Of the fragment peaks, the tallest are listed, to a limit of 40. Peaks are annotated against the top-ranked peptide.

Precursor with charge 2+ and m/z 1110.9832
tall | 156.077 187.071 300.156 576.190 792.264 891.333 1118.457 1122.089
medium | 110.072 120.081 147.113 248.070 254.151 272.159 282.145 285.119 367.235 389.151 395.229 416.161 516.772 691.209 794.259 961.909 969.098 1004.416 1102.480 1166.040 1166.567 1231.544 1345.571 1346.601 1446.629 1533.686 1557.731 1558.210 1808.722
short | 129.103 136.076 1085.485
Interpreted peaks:
156.077  y1+
285.119  y2+
416.161  y3+
576.190  y4+
792.264  y6+
891.333  y7+
1004.416  y8+
1118.457  y9+
1231.544  y10+
1446.629  y12+
1808.722  y15+
187.071  b2+
300.156  b3+
282.145  b3-H2O+
395.229  b4-H2O+
1085.485  b10-H2O+
272.159  a3+
248.070  internal C[Carbamidomethyl]S
389.151  internal LN[Deamidated]C[Carbamidomethyl]
110.072  imm. H
Suggested sequence: EGLLN[Deamidated]C[Carbamidomethyl]STNLNLVTDC[Carbamidomethyl]MEH
Confidence in the match: firm, 99%
Mods: deamidation on N5, carbamidomethylation on C6 and carbamidomethylation on C16
Elemental formula: C89H145N25O35S3
Measured neutral mass: 2219.952 Da
Residues whose order the peaks leave open: E1-G2, N5-S7, T8-N9, T14-D15

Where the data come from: Organism of origin: Homo sapiens. Sample conditions: method: Q Exactive, LC-MS/MS. Frag. method: HCD.